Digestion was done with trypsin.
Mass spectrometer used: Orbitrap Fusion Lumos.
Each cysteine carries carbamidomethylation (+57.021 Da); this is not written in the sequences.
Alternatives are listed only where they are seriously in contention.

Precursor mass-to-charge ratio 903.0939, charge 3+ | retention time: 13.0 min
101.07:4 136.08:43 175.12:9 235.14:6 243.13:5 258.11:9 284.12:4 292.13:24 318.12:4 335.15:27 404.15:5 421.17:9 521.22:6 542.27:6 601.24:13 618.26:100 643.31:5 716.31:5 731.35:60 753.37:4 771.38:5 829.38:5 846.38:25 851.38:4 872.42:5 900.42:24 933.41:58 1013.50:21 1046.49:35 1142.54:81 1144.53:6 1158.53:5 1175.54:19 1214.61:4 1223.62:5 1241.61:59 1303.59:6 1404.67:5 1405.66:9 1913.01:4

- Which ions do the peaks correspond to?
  [(101.07, "immonium Q"), (136.08, "immonium Y"), (175.12, "y1"), (243.13, "internal EL"), (258.11, "internal QE"), (284.12, "internal PGE"), (292.13, "internal YQ"), (318.12, "y2-17"), (335.15, "y2"), (421.17, "internal YQE"), (521.22, "y4"), (542.27, "b5"), (601.24, "y5-17"), (618.26, "y5"), (643.31, "b6"), (731.35, "y6"), (753.37, "b7-18"), (771.38, "b7"), (846.38, "y7"), (900.42, "b8"), (933.41, "y8"), (1013.50, "b9"), (1046.49, "y9"), (1142.54, "b10"), (1175.54, "y10"), (1223.62, "b11-18"), (1241.61, "b11"), (1303.59, "y11"), (1404.67, "b12")]

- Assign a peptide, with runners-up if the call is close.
  ALGYHTQELEVYQELSDLPGECR (high)